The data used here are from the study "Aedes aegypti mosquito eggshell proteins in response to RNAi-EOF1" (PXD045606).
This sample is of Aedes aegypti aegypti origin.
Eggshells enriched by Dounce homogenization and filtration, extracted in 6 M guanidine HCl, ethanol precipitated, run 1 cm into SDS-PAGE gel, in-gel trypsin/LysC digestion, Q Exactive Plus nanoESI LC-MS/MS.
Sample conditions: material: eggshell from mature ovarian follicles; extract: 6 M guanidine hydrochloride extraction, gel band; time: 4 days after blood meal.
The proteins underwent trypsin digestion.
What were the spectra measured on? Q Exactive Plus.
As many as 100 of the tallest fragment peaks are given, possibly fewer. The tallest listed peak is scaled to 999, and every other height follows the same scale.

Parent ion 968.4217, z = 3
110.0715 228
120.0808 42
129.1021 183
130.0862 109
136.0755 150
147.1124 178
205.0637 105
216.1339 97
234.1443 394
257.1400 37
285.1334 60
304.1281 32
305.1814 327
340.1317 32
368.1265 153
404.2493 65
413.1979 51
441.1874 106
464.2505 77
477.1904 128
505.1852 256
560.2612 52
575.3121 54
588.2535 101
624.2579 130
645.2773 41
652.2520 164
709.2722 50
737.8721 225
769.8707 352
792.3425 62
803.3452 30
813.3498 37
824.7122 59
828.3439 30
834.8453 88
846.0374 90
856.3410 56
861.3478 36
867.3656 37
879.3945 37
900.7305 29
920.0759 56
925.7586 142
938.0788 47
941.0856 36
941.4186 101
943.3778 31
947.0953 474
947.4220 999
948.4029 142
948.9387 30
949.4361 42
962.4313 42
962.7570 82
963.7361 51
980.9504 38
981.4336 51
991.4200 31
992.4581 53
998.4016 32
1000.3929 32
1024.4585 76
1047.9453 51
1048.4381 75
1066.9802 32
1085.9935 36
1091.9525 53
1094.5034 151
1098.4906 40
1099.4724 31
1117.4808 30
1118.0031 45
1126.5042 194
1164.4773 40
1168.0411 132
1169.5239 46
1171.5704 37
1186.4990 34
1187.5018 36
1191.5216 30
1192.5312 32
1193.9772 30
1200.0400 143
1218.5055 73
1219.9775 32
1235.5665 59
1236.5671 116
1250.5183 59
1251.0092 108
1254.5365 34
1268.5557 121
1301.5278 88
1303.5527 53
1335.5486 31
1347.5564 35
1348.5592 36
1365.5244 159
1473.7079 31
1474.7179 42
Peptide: M(+15.99)GYHFGFSGYSDFRPNTNSM(+15.99)GNVASK
Probability correct: 0.99
Mods: oxidation on M1 and oxidation on M20
Monoisotopic mass: 2902.2439 Da
Error: -0.2 ppm
Intensity explained: 59%
Bonds covered: 17 of 25
Fragment annotation:
ion	m/z
y(1)	147.11
y(2)	234.14
y(3)	305.18
y(4)	404.25
y(6)	575.31
y(10)	1024.46
y(12)	1235.57
y(14)^2	769.87
y(18)^2	980.95
y(21)^2	1126.50
y(22)^2	1200.04
y(23)^2	1268.56
b(2)	205.06
b(3)	368.13
b(4)	505.19
b(5)	652.25
b(6)	709.27
b(7)	856.34
b(8)	943.38
b(9)	1000.39
b(12)	1365.52
b(14)^2	834.85
b(18)^2	1047.95
b(24)^2	1335.55
y(1)-18	129.10
y(1)-17	130.09
y(2)-18	216.13
y(12)-64	1171.57
y(14)-64^2	737.87
y(18)-64^2	948.94
y(21)-64^2	1094.50
y(22)-64^2	1168.04
y(22)-17^2	1191.52
y(23)-64^2	1236.57
b(3)-64	304.13
b(4)-64	441.19
b(5)-64	588.25
b(6)-64	645.28
b(7)-64	792.34
b(11)-64	1186.50
a(3)	340.13
a(4)	477.19
a(5)	624.26
a(7)	828.34
int. HF-28	257.14
int. HF	285.13
immonium H	110.07
immonium F	120.08
immonium Y	136.08
y(18)-64^2+i	949.44
b(18)^2+i	1048.44
b(11)-64+i	1187.50